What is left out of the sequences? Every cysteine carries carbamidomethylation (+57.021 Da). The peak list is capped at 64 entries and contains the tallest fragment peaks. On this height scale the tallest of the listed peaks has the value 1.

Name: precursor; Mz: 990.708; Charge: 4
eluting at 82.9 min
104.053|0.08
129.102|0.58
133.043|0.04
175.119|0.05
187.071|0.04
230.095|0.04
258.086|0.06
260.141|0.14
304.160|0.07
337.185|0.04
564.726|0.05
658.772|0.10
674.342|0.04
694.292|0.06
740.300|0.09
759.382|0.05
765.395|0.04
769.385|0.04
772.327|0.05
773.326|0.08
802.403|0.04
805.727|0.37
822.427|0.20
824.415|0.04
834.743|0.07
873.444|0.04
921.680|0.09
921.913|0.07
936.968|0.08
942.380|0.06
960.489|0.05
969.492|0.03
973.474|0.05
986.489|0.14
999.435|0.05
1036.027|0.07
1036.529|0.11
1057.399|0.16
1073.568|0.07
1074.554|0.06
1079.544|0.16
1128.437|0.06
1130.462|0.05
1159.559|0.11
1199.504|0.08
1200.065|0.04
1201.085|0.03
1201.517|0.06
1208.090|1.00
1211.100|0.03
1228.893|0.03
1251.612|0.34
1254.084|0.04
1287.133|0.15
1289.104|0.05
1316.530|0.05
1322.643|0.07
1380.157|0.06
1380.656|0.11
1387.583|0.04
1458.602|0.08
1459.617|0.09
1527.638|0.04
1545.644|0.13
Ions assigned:
y1 175.119
y2 304.160
y5 674.342
y6 802.403
y7 873.444
y8 960.489
y9 1073.568
y13++ 822.427
y15++ 936.968
y16++ 986.489
y17++ 1036.027
y18++ 1079.544
y19++ 1159.559
y20++ 1208.090
y20+++ 805.727
y21++ 1251.612
y21+++ 834.743
y22++ 1287.133
y23++ 1322.643
y24++ 1380.157
b2 260.141
b10 999.435
b11 1130.462
b12 1201.517
b13 1316.530
b13++ 658.772
b14 1387.583
b14++ 694.292
b15 1458.602
b16 1545.644
b16++ 773.326
b16-H2O 1527.638
int AD 187.071
int PPAA 337.185
immonium M 104.053
immonium C(cam) 133.043
y17++ isotope 1036.529
y24++ isotope 1380.656
b15 isotope 1459.617
Hits: {"MKPPAACAGDMADAASPCSVVNDLRWDLSAQQIEER": 0.99}
PTMs: only the fixed ones
Chemical formula: C164H263N49O57S4
Explained intensity: 70%
Bond coverage: 21 of 35
Protein's organism: Homo sapiens
Precursor neutral mass: 3958.803 Da

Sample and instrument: Organism of origin: Homo sapiens. Conditions of this sample: extract: whole proteome; method: triplex SILAC (light/medium/heavy), basic reversed-phase fractionation, Q Exactive; silac mix: light lenalidomide 1 uM, medium lenalidomide 10 uM, heavy DMSO; fraction: 10. Protease for the digest: trypsin. Fragmented by HCD.